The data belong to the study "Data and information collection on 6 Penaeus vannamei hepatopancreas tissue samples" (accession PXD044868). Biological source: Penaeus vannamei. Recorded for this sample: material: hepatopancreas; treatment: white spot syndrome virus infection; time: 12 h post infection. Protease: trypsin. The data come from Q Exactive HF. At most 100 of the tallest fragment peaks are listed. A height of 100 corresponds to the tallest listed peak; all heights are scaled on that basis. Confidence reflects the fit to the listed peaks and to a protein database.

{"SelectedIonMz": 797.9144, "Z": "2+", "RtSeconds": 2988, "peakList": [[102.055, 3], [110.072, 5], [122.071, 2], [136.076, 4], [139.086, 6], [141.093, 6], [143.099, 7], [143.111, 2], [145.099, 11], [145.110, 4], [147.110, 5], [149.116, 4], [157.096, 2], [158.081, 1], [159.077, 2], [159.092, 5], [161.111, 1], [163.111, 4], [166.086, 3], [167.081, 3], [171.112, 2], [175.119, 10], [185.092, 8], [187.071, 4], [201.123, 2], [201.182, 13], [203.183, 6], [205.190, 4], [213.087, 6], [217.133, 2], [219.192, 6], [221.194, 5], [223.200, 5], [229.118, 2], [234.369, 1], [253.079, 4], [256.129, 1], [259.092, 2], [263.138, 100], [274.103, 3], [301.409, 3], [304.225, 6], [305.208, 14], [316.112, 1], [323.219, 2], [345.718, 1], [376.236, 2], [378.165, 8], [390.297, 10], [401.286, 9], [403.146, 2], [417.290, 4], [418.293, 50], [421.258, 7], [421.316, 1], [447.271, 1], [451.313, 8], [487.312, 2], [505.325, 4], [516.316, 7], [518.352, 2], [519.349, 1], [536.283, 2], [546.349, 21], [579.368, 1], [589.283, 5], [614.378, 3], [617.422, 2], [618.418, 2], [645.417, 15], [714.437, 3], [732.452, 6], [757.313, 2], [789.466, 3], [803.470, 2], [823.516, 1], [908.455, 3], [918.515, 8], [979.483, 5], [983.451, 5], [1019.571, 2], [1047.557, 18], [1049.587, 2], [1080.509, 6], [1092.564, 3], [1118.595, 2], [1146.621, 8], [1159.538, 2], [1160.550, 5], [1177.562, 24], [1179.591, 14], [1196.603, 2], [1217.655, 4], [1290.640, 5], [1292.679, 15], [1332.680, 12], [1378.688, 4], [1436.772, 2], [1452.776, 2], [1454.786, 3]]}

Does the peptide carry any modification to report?
Yes, the peptide has an iTRAQ 8-plex tag on the N-terminus.

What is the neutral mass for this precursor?
Mass (neutral) 1593.814 Da, computed as (m/z − 1.00728) × 2.

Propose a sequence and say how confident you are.
[iTRAQ8plex]-LQVSGEEVADPF
Estimated confidence: 99%

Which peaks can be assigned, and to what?
y2 at 263.138 | b1 at 418.293 | b2 at 546.349 | b7 at 1047.557 | b3 at 645.417 | intact tag at 305.208 | b10 at 1332.680 | a1 at 390.297 | b6 at 918.515 | y3 at 378.165 | internal DP-CO at 185.092 | b8 at 1146.621 | b4 at 732.452 | internal DP at 213.087 | b9 at 1217.655 | internal GE at 187.071 | y1 at 166.086 | b5 at 789.466 | internal SGE at 274.103 | b4-H2O at 714.437 | imm. E at 102.055 | internal SGEE at 403.146 | a3 at 617.422 | y11-H2O at 1159.538 | internal EV at 229.118 | a2 at 518.352 | internal EE at 259.092 | internal EV-CO at 201.123 | internal VA at 171.112 | internal GEE at 316.112

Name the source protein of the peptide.
Putative aminopeptidase W07G4.4 (C7M84_016655, A0A3R7M2D5), residues 318 to 329.